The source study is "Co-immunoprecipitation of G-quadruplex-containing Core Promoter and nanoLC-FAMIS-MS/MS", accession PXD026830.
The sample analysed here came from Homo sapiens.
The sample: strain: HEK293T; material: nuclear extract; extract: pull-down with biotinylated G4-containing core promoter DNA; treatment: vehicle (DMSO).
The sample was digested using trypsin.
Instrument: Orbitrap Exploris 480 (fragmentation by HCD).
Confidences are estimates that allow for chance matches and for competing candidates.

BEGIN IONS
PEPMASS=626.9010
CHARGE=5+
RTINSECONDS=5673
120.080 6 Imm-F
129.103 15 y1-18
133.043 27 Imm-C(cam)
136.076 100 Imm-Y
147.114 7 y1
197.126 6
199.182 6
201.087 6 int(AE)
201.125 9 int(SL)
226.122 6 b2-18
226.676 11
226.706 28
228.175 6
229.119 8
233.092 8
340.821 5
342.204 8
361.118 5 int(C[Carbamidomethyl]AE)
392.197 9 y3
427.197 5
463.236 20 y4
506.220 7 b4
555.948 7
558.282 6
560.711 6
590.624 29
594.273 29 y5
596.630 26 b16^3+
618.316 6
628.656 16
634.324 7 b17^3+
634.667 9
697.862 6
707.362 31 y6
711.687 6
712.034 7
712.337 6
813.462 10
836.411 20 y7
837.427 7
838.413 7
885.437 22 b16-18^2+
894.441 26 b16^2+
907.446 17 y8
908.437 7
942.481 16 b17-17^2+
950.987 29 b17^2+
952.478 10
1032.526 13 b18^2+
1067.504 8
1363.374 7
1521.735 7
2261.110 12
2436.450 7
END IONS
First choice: DKFDGRPTKPPPNSYSLYC[Carbamidomethyl]AELMANMK (fairly confident, 90%)
PTMs: carbamidomethylation on C19
Theoretical neutral mass: 3129.4722 Da
Error: -1.1 ppm
Intensity explained: 62%
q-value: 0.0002
Protein: Nucleolar transcription factor 1 (UBTF, P17480)
Residues: 291-317
Residues the ladder does not order: D1-D4, G5-S16, N25-M26